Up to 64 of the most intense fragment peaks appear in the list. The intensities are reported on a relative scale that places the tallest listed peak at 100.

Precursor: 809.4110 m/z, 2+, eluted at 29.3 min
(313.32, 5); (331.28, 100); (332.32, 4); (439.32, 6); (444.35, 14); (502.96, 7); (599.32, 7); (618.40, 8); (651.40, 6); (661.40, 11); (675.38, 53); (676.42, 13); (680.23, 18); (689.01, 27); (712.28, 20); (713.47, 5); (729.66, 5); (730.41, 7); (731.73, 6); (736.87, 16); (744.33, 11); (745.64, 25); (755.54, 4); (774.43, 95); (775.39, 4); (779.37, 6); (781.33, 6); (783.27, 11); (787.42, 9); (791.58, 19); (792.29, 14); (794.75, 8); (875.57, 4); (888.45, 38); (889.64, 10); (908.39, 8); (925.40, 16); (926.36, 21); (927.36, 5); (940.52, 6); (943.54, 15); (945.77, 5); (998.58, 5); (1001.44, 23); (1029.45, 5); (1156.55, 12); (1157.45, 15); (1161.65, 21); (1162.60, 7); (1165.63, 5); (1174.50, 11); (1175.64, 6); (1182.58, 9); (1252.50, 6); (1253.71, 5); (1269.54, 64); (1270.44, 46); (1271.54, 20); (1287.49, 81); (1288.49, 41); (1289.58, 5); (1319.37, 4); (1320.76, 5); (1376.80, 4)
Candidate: GALGGTC[Carbamidomethyl]LNVGC[Propionamide]IPSK 0.90
Modified residues: carbamidomethylation on C7 and propionamide on C12 | Elemental formula: C67H116N20O22S2 | Precursor error: +3.7 ppm | Explained intensity: 74% | Bond coverage: 10 of 15 | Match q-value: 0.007 | Protein match: Dihydrolipoyl dehydrogenase (Q04933) | Position in protein: 44-59 | Neutral mass: 1616.807 Da | Stretches of unproven order: G1-A2, G4-T6, P14-K16
Peaks accounted for:
313.32 y3-H2O
331.28 y3
439.32 b6-H2O
444.35 y4
599.32 b7-H2O
618.40 y5
675.38 y6
676.42 y6 iso1
689.01 y13++
712.28 b8-H2O
713.47 b8-H2O iso1
730.41 b8
745.64 y14++
774.43 y7
775.39 y7 iso1
888.45 y8
889.64 y8 iso1
925.40 b10-H2O
943.54 b10
1001.44 y9
1156.55 b12-H2O
1157.45 b12-NH3
1161.65 y10
1162.60 y10 iso1
1174.50 b12
1175.64 b12 iso1
1269.54 b13-H2O
1270.44 b13-H2O iso1
1287.49 b13
1288.49 b13 iso1
1376.80 y13

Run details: The sample analysed here came from Trypanosoma brucei. Conditions of this sample: material: cell lysate; treatment: affinity pull-down with TbUMSBP2 bait; extract: high-salt eluate, SDS-PAGE gel band, tryptic digest. Proteolysis: trypsin. Acquisition: CID on LTQ Orbitrap. Fragment tolerance: 0.5 m/z.